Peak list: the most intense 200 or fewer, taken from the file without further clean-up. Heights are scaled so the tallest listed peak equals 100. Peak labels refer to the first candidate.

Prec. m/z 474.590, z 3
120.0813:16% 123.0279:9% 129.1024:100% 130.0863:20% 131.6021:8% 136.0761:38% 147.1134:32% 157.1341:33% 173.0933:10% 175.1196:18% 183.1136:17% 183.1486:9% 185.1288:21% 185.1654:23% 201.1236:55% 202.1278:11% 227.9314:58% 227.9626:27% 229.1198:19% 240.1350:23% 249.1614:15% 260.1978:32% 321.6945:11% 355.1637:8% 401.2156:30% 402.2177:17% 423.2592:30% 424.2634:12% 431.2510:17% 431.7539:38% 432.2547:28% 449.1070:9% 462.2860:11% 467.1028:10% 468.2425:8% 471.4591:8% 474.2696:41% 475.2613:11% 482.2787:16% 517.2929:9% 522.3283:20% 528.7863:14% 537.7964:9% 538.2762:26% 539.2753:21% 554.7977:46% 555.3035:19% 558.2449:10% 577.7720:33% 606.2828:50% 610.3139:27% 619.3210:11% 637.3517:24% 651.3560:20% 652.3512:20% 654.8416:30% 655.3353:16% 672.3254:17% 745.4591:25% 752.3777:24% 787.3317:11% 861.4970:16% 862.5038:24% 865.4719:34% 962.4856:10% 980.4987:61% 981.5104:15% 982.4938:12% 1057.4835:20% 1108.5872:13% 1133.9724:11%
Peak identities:
147.1134 → y1
260.1978 → y2
423.2592 → y3
522.3283 → y4
637.3517 → y5
752.3777 → y6
865.4719 → y7
980.4987 → y8
1108.5872 → y9
554.7977 → y9^2
619.3210 → y10^2
654.8416 → y11^2
185.1288 → b2
129.1024 → y1-18
130.0863 → y1-17
962.4856 → y8-18
610.3139 → y10-18^2
157.1341 → a2
136.0761 → imm Y
424.2634 → y3 13C
555.3035 → y9^2 13C
981.5104 → y8 13C
Candidate: LAEKDLDDVYLK (confident)
Molecular formula: C64H104N14O22; Intensity explained: 41%; Cleavages seen: 11 of 11; From protein: Protein shisa-7 isoform X1 (Shisa7, A0AAX6Q4U3); Species: Heterocephalus glaber; Order not shown by the fragments: none
Another precursor seems to contribute: EVVETPLLHPER, charge 3, m/z 473.59; its peaks: y1 175.1196, b2 229.1198, y3 401.2156, y4 538.2762, y5 651.3560, b6 655.3353, y7 861.4970

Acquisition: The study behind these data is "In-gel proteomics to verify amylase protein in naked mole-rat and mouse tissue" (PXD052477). The study's record names Mus musculus and Heterocephalus glaber. The digestion used trypsin. Precursors were fragmented using HCD; instrument: Orbitrap Exploris 480.